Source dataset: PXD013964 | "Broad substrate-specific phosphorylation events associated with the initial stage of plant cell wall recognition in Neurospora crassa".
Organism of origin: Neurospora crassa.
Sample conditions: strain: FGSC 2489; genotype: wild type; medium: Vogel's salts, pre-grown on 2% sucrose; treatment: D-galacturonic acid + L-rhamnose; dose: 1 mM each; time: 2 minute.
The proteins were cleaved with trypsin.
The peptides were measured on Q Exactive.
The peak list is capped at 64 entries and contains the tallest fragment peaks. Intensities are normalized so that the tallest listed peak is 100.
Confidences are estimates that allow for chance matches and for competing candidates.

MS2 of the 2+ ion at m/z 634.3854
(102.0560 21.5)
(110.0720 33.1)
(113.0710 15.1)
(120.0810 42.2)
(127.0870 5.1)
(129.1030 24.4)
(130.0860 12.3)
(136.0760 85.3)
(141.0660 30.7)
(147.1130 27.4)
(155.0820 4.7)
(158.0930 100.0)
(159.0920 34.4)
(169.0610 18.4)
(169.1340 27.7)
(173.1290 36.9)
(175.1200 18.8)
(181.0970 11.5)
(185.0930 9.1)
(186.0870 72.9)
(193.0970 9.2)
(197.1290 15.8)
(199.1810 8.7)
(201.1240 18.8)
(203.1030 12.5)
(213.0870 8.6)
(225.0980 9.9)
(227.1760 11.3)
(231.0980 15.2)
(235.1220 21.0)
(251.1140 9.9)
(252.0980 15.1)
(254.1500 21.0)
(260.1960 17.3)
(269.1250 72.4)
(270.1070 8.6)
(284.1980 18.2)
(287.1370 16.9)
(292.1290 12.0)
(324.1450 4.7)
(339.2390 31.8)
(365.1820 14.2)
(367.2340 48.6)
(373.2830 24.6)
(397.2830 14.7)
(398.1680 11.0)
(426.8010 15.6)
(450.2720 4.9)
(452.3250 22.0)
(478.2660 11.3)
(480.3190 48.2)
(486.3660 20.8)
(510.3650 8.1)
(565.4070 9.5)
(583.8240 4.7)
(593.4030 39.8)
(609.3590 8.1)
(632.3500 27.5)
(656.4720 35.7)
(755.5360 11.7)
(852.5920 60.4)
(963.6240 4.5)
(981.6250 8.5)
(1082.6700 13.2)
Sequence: NATEPVGLILLK
How sure: very strong
Modified residues: none | Molecular formula: C58H102N14O17 | Mass error: +1.2 ppm | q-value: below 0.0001 | From protein: UDP-N-acetylglucosamine diphosphorylase (NCU02109, Q7SDM4) | Organism: Neurospora crassa
Interpreted peaks:
ion	m/z
a_2	158.0930
b_2	186.0870
b_3-H2O	269.1250
y_8	852.5920
int. PVGL	367.2340
int. PVGLI	480.3190
int. PVGLIL	593.4030
y_6	656.4720
y_1	147.1130
y_3	373.2830
y_1-H2O	129.1030
E immonium	102.0560
int. PVG	254.1500
y_4	486.3660
b_2-NH3	169.0610
int. GLI	284.1980
y_2	260.1960
b_3	287.1370
y_8++	426.8010
int. GLIL	397.2830
y_10	1082.6700
y_1-NH3	130.0860
y_7	755.5360
b_4-H2O	398.1680
b_3-NH3	270.1070
y_9	981.6250
y_9-H2O	963.6240